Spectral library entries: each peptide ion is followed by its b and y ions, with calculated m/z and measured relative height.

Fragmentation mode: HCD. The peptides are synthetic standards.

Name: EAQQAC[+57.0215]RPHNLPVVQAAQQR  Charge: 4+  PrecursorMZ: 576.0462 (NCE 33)
{175.1190, 12} = y1
{201.0870, 2} = b2
{251.6402, 3} = y4(2+)
{303.1775, 12} = y2
{431.2361, 27} = y3
{435.8754, 5} = b11(3+)
{468.2263, 3} = b12(3+)
{502.2732, 55} = y4
{534.2719, 3} = b14(3+)
{539.7460, 5} = b9(2+)
{573.3104, 100} = y5
{576.9581, 4} = b15(3+)
{596.7675, 28} = b10(2+)
{653.3094, 94} = b11(2+)
{701.3689, 60} = y6
{701.8359, 21} = b12(2+)
{751.3701, 86} = b13(2+)
{800.4373, 8} = y7
{800.9043, 30} = b14(2+)
{864.9335, 10} = b15(2+)
{900.4521, 3} = b16(2+)
{1305.6117, 5} = b11

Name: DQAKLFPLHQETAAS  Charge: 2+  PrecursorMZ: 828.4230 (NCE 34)
{106.0499, 4} = y1
{177.0870, 6} = y2
{244.0928, 100} = b2
{315.1299, 39} = b3
{443.2249, 9} = b4
{478.2144, 5} = y5
{525.7902, 17} = b9(2+)
{556.3090, 31} = b5
{589.8195, 16} = b10(2+)
{654.3408, 18} = b11(2+)
{703.3774, 27} = b6
{704.8646, 10} = b12(2+)
{740.3832, 9} = b13(2+)
{743.3318, 14} = y7
{770.9095, 10} = y14(2+)
{775.9017, 8} = b14(2+)
{800.4301, 5} = b7
{913.5142, 12} = b8
{953.4687, 19} = y9
{1050.5731, 12} = b9
{1100.5371, 12} = y10
{1213.6212, 6} = y11

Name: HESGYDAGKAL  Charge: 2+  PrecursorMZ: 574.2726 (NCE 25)
{132.1019, 4} = y1
{203.1390, 13} = y2
{267.1088, 41} = b2
{331.2340, 5} = y3
{354.1408, 4} = b3
{388.2554, 7} = y4
{459.2926, 18} = y5
{473.2067, 15} = b9(2+)
{508.7253, 100} = b10(2+)
{689.2526, 30} = b6
{760.2897, 31} = b7
{794.4043, 3} = y8
{817.3111, 56} = b8
{881.4363, 38} = y9
{945.4061, 21} = b9
{1010.4789, 18} = y10

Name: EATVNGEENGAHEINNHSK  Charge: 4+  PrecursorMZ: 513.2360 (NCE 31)
{147.1128, 22} = y1
{201.0870, 24} = b2
{234.1448, 21} = y2
{302.1347, 15} = b3
{421.2118, 10} = y7(2+)
{485.2467, 8} = y4
{489.7412, 29} = y8(2+)
{512.5660, 9} = y14(3+)
{525.2598, 14} = y9(2+)
{553.7705, 78} = y10(2+)
{599.2896, 23} = y5
{610.7920, 68} = y11(2+)
{675.3133, 100} = y12(2+)
{712.3737, 30} = y6
{739.8346, 37} = y13(2+)
{768.3453, 48} = y14(2+)
{841.4163, 16} = y7
{978.4752, 11} = y8
{1106.5337, 9} = y10

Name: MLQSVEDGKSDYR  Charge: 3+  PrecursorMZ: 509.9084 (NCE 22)
{175.1190, 1} = y1
{245.1318, 21} = b2
{334.6718, 1} = y5(2+)
{338.1823, 20} = y2
{363.1825, 6} = y6(2+)
{373.1904, 6} = b3
{420.6960, 2} = y7(2+)
{453.2092, 1} = y3
{460.2224, 1} = b4
{485.2173, 4} = y8(2+)
{534.7515, 5} = y9(2+)
{540.2413, 2} = y4
{578.2675, 40} = y10(2+)
{595.7715, 4} = b11(2+)
{642.2968, 100} = y11(2+)
{668.3362, 1} = y5
{688.3334, 1} = b6
{698.8388, 32} = y12(2+)
{725.3577, 1} = y6
{803.3604, 1} = b7
{840.3846, 1} = y7
{969.4272, 1} = y8
{1068.4956, 1} = y9
{1155.5277, 1} = y10

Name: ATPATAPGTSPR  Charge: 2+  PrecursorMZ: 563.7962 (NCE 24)
{173.0921, 3} = b2
{175.1190, 1} = y1
{270.1448, 3} = b3
{272.1717, 1} = y2
{307.6665, 1} = y6(2+)
{341.1819, 5} = b4
{343.1850, 1} = y7(2+)
{359.2037, 1} = y3
{393.7089, 1} = y8(2+)
{429.2274, 1} = y9(2+)
{442.2296, 1} = b5
{460.2514, 1} = y4
{477.7538, 100} = y10(2+)
{513.2667, 2} = b6
{517.2729, 1} = y5
{528.2776, 1} = y11(2+)
{614.3256, 18} = y6
{667.3409, 1} = b8
{685.3628, 4} = y7
{786.4105, 7} = y8
{857.4476, 2} = y9
{954.5003, 4} = y10

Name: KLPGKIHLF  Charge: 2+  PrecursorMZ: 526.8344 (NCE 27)
{166.0863, 16} = y1
{242.1863, 24} = b2
{279.1703, 5} = y2
{406.2449, 37} = y7(2+)
{416.2292, 8} = y3
{444.2949, 5} = b8(2+)
{462.7869, 9} = y8(2+)
{714.4297, 3} = y6
{774.4985, 3} = b7
{811.4825, 100} = y7
{924.5665, 10} = y8

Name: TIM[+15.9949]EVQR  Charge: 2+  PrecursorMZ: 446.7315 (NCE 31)
{175.1190, 9} = y1
{215.1390, 21} = b2
{303.1775, 8} = y2
{339.6656, 9} = y5(2+)
{362.1744, 4} = b3
{396.2076, 10} = y6(2+)
{402.2459, 11} = y3
{491.2170, 2} = b4
{531.2885, 30} = y4
{678.3239, 100} = y5
{791.4080, 3} = y6

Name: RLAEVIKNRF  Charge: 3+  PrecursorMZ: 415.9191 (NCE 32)
{166.0863, 1} = y1
{235.6397, 2} = b4(2+)
{270.1924, 3} = b2
{282.6663, 7} = y4(2+)
{322.1874, 3} = y2
{339.2083, 8} = y5(2+)
{341.2296, 18} = b3
{388.7425, 4} = y6(2+)
{436.2303, 40} = y3
{462.7849, 1} = b8(2+)
{470.2722, 100} = b4
{545.3244, 1} = y9(2+)
{564.3253, 92} = y4
{569.3406, 65} = b5
{677.4093, 33} = y5
{682.4246, 9} = b6
{776.4777, 4} = y6
{905.5203, 1} = y7
{976.5574, 1} = y8

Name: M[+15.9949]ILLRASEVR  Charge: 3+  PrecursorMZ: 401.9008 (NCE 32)
{175.1190, 36} = y1
{261.1267, 4} = b2
{274.1874, 76} = y2
{359.2037, 11} = y6(2+)
{403.2299, 5} = y3
{415.7458, 56} = y7(2+)
{472.2878, 100} = y8(2+)
{490.2620, 10} = y4
{528.8298, 24} = y9(2+)
{561.2991, 20} = y5
{643.3960, 1} = b5

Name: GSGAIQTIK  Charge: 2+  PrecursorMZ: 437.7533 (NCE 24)
{145.0608, 42} = b2
{147.1128, 19} = y1
{202.0822, 7} = b3
{260.1969, 7} = y2
{273.1194, 22} = b4
{301.6972, 10} = y5(2+)
{337.2158, 4} = y6(2+)
{361.2445, 18} = y3
{365.7265, 8} = y7(2+)
{386.2034, 4} = b5
{409.2425, 13} = y8(2+)
{489.3031, 39} = y4
{514.2620, 1} = b6
{602.3872, 73} = y5
{615.3097, 1} = b7
{673.4243, 24} = y6
{728.3937, 1} = b8
{730.4457, 100} = y7
{817.4778, 1} = y8